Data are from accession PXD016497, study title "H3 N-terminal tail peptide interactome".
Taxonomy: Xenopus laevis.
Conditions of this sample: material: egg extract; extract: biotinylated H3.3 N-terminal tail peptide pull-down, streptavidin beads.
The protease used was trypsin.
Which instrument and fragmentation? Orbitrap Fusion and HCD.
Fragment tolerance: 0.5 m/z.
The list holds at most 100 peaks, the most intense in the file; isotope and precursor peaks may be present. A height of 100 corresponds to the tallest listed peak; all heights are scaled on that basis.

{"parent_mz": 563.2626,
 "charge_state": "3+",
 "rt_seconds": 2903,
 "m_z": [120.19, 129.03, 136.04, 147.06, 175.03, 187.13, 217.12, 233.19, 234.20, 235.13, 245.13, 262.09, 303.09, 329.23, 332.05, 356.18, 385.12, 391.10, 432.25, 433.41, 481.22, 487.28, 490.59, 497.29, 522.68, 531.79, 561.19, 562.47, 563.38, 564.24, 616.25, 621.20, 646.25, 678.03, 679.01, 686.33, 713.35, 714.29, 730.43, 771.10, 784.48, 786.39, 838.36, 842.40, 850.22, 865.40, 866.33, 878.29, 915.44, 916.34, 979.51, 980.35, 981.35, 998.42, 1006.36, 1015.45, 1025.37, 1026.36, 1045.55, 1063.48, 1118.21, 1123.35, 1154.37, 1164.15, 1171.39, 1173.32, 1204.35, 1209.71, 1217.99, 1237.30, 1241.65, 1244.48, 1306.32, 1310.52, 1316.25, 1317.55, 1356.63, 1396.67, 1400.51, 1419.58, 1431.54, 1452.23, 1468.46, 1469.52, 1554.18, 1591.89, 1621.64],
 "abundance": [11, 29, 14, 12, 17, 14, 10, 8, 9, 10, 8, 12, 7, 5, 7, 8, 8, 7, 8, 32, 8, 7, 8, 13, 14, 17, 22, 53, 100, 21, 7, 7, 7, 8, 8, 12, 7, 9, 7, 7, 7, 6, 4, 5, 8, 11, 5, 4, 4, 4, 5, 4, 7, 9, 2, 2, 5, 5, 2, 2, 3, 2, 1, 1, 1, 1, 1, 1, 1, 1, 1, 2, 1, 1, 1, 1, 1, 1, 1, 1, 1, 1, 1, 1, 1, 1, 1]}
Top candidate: FNADNFESM[Oxidation]LAEKR
Match confidence: confident
Intensity explained: 21%; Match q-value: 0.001; Measured neutral mass: 1686.766 Da
Assignments:
- 175.03: y1
- 262.09: b2
- 120.19: immonium F
- 234.20: a2
- 714.29: y12^2
- 850.22: y7
- 245.13: b2-17
- 678.03: y11^2
- 490.59: y8^2
- 432.25: y3
- 481.22: y8-18^2
- 616.25: y5
- 303.09: y2
- 621.20: y10^2
- 771.10: y13^2
- 979.51: y8
- 838.36: b7
- 980.35: y8 iso1